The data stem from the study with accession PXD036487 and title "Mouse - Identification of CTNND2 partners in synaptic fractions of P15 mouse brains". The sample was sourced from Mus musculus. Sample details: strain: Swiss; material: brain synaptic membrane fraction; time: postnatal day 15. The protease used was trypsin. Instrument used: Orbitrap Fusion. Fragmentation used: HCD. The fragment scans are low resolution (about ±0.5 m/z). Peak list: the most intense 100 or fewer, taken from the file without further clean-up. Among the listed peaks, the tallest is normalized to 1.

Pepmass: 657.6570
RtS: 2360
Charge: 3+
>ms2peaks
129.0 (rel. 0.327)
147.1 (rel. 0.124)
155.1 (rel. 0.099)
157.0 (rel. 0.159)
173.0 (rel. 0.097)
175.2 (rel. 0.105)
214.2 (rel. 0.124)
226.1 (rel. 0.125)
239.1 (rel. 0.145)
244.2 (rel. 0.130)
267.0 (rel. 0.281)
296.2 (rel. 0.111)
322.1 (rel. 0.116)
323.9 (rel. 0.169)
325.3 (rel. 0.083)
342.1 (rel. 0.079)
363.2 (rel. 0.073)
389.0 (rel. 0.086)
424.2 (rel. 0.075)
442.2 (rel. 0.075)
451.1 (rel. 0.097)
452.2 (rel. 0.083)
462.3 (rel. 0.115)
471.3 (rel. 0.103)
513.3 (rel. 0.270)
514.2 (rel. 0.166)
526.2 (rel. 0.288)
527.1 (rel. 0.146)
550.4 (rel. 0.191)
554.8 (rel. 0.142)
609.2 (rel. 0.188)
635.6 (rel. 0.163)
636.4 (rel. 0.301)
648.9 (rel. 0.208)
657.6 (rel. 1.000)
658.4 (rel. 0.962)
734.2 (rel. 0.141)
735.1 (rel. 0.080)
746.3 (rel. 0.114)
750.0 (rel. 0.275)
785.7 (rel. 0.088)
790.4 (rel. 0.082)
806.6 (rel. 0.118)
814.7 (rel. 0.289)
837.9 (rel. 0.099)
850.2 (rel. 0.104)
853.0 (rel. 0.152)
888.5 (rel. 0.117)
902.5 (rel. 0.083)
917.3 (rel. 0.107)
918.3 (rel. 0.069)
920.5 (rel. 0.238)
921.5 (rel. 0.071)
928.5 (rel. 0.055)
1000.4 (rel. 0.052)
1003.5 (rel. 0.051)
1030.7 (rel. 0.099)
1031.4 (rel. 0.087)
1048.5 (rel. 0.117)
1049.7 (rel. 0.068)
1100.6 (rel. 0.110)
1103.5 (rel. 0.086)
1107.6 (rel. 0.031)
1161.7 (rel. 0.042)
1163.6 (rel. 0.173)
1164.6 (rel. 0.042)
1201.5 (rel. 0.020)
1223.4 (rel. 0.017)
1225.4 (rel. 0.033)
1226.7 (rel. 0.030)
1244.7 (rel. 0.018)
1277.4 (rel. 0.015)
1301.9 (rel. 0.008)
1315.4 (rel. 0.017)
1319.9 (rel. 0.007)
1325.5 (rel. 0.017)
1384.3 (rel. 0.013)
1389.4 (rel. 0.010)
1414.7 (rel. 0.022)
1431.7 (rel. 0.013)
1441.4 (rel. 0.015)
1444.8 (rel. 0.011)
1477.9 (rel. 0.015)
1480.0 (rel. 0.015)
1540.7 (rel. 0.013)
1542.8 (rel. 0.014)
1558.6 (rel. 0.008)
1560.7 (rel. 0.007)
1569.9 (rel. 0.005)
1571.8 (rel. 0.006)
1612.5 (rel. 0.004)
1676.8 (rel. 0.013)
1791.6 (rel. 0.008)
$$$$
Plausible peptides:
1. HEVQDAKDQNELLEFR (prob. 0.99)
Calculated monoisotopic mass: 1969.9494 Da | Backbone bonds with an ion: 11 of 15 | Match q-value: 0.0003 | Protein: Janus kinase and microtubule-interacting protein 3 (Jakmip3, Q5DTN8) | Taxon: Mus musculus | Observed mass: 1969.949 Da
Peaks accounted for: [(175.2, "y1"), (322.1, "y2"), (451.1, "y3"), (226.1, "y3++"), (806.6, "y6"), (920.5, "y7"), (1048.5, "y8"), (1163.6, "y9"), (1477.9, "y12"), (853.0, "y14++"), (917.3, "y15++"), (267.0, "b2"), (609.2, "b5"), (462.3, "b8++"), (526.2, "b9++"), (902.5, "y7-H2O"), (1031.4, "y8-NH3"), (790.4, "b7-H2O"), (1277.4, "b11-NH3"), (239.1, "a2"), (921.5, "y7 13C"), (1164.6, "y9 13C")]